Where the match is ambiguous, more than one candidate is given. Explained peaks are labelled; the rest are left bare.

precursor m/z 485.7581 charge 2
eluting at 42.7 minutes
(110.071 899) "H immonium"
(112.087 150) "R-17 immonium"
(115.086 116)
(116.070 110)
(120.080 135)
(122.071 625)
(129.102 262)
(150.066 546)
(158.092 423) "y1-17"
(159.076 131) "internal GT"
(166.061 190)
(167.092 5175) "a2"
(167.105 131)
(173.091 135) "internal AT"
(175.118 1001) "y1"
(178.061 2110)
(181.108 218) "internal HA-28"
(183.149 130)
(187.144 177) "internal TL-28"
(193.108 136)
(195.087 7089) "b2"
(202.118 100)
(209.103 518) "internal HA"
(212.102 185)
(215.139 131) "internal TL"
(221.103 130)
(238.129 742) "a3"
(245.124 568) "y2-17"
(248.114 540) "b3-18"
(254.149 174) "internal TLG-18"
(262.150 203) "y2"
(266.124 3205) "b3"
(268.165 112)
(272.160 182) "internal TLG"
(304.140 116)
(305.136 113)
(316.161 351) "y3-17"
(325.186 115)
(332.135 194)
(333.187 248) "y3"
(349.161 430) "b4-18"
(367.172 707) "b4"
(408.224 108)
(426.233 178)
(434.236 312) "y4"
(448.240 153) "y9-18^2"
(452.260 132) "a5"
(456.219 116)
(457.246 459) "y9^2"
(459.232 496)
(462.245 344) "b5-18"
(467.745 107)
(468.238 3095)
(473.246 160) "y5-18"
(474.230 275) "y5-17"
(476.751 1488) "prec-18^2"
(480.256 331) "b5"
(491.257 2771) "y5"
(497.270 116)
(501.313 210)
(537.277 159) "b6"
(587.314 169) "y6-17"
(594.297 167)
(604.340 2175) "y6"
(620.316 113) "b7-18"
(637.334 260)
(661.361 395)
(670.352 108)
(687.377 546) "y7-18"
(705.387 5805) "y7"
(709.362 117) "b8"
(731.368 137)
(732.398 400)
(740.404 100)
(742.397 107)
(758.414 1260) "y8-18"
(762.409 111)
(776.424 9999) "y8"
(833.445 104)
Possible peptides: {"GHATLGTASR": 0.99}
Modified residues: none
Molecular formula: C39H67N15O14
Theoretical neutral mass: 969.4992 Da
Protein: Forkhead box protein K2 (FOXK2, Q01167)
Protein positions: 535-544
Neutral mass: 969.502 Da
Termini: one end was not made by the enzyme
Residues whose order the peaks leave open: none

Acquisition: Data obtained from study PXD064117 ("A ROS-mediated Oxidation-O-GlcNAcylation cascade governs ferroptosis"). Sample from Homo sapiens. Protease used: trypsin. Data were collected with HCD fragmentation on Orbitrap Fusion Lumos.